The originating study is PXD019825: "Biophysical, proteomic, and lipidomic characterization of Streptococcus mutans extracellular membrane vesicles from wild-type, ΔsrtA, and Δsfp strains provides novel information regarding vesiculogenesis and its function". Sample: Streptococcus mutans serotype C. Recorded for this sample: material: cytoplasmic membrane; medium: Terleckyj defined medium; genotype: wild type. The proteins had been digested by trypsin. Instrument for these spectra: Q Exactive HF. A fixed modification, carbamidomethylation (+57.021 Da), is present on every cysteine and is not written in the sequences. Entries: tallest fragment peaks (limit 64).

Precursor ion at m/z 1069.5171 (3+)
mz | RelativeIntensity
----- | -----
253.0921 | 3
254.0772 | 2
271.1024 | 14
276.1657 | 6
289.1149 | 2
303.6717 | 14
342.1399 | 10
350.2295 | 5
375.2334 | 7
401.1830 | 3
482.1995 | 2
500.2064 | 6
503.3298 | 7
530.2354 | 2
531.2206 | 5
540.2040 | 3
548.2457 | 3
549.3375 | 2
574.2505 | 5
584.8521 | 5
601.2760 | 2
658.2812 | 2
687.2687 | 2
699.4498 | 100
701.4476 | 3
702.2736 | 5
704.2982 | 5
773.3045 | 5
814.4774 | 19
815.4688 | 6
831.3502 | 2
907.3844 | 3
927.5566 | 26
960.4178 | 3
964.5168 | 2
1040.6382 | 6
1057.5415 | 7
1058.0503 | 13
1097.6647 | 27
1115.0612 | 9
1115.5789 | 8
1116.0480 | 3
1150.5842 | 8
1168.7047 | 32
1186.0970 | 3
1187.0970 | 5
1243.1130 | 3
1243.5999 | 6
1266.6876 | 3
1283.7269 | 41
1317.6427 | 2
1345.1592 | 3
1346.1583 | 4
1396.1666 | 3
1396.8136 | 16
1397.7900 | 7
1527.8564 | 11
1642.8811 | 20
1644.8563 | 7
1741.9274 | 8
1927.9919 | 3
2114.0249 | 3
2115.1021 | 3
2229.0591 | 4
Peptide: NSSAGTGFNAAN(deam)GEWVDMIDAGIIDPVKVTR (prob. 0.95)
Molecular formula: C138H216N38O48S
Monoisotopic mass: 3205.5350 Da
Error: -1.7 ppm
Bonds covered: 22 of 30
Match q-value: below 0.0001
Protein match: Chaperonin GroEL (groEL, Q8CWW6)
Residues: 468-498
Taxon: Streptococcus mutans
Stretches of unproven order: N1-S3, A4-T6, G7-F8, G13-E14, P26-V27, T30-R31
Fragment matches:
* 699.4498 = y(6)
* 1283.7269 = y(12)
* 1168.7047 = y(11)
* 1097.6647 = y(10)
* 927.5566 = y(8)
* 1642.8811 = y(15)
* 814.4774 = y(7)
* 1396.8136 = y(13)
* 271.1024 = b(3)-H2O
* 1058.0503 = y(19)++ 13C
* 1527.8564 = y(14)
* 342.1399 = b(4)-H2O
* 1115.0612 = y(20)++
* 1150.5842 = y(21)++
* 1741.9274 = y(16)
* 375.2334 = y(3)
* 503.3298 = y(4)
* 1057.5415 = y(19)++
* 276.1657 = y(2)
* 1040.6382 = y(9)
* 500.2064 = b(6)-H2O
* 704.2982 = b(8)-H2O
* 584.8521 = y(11)++
* 350.2295 = y(6)++
* 907.3844 = b(10)
* 401.1830 = WVD internal
* 1186.0970 = y(22)++
* 1266.6876 = y(12)-NH3
* 1243.1130 = y(23)++
* 1345.1592 = y(25)++
* 960.4178 = b(11)-H2O
* 964.5168 = y(17)++
* 549.3375 = y(10)++
* 289.1149 = b(3)